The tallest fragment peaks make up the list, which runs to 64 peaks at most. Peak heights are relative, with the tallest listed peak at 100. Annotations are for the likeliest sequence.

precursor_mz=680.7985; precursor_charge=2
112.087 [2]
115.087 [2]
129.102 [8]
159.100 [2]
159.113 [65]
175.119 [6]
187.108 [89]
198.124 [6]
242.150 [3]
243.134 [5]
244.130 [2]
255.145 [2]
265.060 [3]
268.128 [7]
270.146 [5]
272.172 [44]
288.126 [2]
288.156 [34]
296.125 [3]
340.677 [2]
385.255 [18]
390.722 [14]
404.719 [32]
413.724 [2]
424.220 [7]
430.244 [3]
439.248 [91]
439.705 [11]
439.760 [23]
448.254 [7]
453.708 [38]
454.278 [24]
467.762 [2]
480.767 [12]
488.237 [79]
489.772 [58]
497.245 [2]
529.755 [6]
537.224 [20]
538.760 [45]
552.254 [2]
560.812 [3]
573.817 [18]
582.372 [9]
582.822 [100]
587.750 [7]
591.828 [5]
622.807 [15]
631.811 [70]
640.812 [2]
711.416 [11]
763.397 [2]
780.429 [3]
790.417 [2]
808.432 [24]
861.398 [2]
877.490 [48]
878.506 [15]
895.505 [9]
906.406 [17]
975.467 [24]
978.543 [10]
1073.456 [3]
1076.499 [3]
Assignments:
- y1 +R, 175.119
- y2 +P, 272.172
- y3 +L, 385.255
- y4 +S(ph), 552.254
- y5++ +K, 340.677
- y8++ +PS(ph)E, 537.224
- y9++ +T, 587.750
- b2 +SV, 187.108
- b3 +T, 288.156
- y2-NH3, 255.145
- y4-H3PO4, 454.278
- y5-H3PO4, 582.372
- y6-H3PO4, 711.416
- y8-H3PO4, 975.467
- y8-H3PO4++, 488.237
- y9-H3PO4++, 538.760
- b3-H2O, 270.146
- a2, 159.113
- p-H3PO4++, 631.811
- internal PS(ph), 265.060
- R-NH3 immonium, 112.087
Putative peptide: SVTPS(ph)EKS(ph)LPR
Chance of being right: 99%
Modified residues: phosphorylation on S5 and phosphorylation on S8; Chemical formula: C51H91N15O24P2; Mass error: -0.9 ppm; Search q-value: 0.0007; Protein: Calcineurin-interacting protein 2 (cnp-2, Q9U2D6); Position in protein: 607-617; Stretches of unproven order: S1-V2, P4-E6

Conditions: The sample was taken from Caenorhabditis elegans. Conditions of this sample: material: whole animals, neuronal proteins labelled by TurboID; genotype: pan-neuronal pkc-1(A160E) gain of function; pan-neuronal TurboID; time: young adult; extract: streptavidin-enriched proteins, phosphopeptides. Enzymatic digestion was performed using trypsin. The instrument was Q Exactive HF, and the fragmentation method was HCD.